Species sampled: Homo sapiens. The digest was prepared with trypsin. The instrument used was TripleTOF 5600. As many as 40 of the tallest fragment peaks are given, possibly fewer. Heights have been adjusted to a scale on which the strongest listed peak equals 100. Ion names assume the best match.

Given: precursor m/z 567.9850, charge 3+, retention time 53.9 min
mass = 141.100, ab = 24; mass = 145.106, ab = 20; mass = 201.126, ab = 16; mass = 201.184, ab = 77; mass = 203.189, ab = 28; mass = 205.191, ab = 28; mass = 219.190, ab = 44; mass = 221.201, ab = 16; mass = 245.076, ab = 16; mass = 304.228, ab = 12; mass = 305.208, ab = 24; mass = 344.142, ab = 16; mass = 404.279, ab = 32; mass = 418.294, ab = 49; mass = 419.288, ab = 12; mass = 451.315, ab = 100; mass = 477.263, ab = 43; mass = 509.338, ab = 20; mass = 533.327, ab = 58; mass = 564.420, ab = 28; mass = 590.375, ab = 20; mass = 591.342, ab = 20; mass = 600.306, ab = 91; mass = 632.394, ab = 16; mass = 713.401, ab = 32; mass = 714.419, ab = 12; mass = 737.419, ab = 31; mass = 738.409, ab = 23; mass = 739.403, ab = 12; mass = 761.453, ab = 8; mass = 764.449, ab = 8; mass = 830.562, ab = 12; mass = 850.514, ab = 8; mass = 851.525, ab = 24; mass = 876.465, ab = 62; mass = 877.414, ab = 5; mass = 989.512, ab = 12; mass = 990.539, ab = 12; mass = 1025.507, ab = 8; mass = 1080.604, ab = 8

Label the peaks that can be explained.
y1 451.315; y2 600.306; y3 713.401; b1 418.294; b2 533.327; b3 632.394; b5 876.465

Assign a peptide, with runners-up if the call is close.
(itraq8)-IDVEDILC(mmts)K(itraq8)
Est. probability: 99%

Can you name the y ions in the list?
y1, y2 and y3.

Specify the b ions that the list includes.
b1, b2, b3 and b5.

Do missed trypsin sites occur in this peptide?
Missed sites: 0.

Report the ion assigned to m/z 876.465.
The ion at m/z 876.465 is b5, corresponding to the first 5 residues (IDVED), charge 1+.